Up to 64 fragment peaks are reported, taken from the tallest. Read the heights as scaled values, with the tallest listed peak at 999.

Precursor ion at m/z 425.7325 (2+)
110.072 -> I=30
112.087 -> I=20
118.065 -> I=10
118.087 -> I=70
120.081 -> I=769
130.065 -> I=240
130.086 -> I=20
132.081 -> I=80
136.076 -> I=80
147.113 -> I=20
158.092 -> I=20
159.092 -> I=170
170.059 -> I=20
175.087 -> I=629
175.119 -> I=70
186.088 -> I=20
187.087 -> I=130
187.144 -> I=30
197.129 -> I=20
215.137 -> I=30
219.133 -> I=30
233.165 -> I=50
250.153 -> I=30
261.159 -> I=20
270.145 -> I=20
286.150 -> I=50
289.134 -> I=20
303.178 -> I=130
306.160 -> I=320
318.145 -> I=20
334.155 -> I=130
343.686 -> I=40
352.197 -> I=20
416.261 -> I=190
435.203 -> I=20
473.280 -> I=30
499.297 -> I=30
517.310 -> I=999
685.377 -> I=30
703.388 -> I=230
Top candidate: FWTLAGR
Estimated probability: 98%
PTMs: none; Theoretical neutral mass: 849.4497 Da; Error: +0.9 ppm; Intensity explained: 69%; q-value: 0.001
Identified fragments: Imm-R-17 (112.087), Imm-F (120.081), y1-17 (158.092), Imm-W (159.092), y1 (175.119), int TL-28 (187.144), int TL-18 (197.129), int TL (215.137), y5-18^2 (250.153), y3-17 (286.150), y3 (303.178), a2 (306.160), b2 (334.155), y6-17^2 (343.686), y6^2 (352.197), y4 (416.261), b3 (435.203), y5-18 (499.297), y5 (517.310), y6-18 (685.377), y6 (703.388)

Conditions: The origin of the sample is Mus musculus. The sample: material: brain. Protease used: trypsin. The instrument was Q Exactive.